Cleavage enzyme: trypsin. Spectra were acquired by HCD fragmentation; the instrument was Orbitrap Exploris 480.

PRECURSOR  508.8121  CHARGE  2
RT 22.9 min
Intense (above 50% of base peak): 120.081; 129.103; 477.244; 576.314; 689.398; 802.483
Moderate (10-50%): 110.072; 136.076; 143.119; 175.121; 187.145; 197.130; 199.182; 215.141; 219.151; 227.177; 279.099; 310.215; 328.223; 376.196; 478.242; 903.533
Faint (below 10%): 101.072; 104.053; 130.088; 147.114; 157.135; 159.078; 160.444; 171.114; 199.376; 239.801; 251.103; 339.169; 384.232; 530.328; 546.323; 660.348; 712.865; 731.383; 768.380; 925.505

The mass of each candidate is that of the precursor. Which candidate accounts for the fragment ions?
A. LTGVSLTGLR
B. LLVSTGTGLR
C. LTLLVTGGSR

Answer: C
b and y ions that find a matching peak: 4 for A, 3 for B and 9 for C.

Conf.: firm
Peaks accounted for: 175.121 = y1; 376.196 = y4; 477.244 = y5; 576.314 = y6; 689.398 = y7; 802.483 = y8; 903.533 = y9; 215.141 = b2; 328.223 = b3; 197.130 = b2-H2O; 310.215 = b3-H2O; 187.145 = a2; 159.078 = int. TG; 199.182 = int. LL-CO; 227.177 = int. LL